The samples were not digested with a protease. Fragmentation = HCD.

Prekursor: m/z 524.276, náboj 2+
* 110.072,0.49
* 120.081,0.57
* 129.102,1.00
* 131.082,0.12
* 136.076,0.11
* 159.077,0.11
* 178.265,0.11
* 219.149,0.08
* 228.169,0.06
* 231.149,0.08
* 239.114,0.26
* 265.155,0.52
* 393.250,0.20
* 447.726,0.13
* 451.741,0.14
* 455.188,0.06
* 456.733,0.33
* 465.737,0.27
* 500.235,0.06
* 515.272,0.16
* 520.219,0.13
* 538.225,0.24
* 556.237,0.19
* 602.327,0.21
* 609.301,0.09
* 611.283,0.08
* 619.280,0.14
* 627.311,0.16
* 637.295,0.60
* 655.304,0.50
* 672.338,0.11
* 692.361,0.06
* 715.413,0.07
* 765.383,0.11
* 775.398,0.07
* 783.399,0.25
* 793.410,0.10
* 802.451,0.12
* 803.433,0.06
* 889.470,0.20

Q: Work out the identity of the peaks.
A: y2 (265.155), y3 (393.250), b2 (239.114), b4 (455.188), b5 (556.237), b6 (655.304), b7 (783.399), b8^2 (465.737), b5-18 (538.225), b6-18 (637.295), b7-18 (765.383), b8-18^2 (456.733), a6 (627.311), precursor-18^2 (515.272), int VK (228.169), imm(H) (110.072), imm(F) (120.081)

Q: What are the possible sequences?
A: HTDTTVKFV 0.99

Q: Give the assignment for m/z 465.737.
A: Assignment for m/z 465.737: b8^2, i.e. the first 8 residues (HTDTTVKF), charge 2+.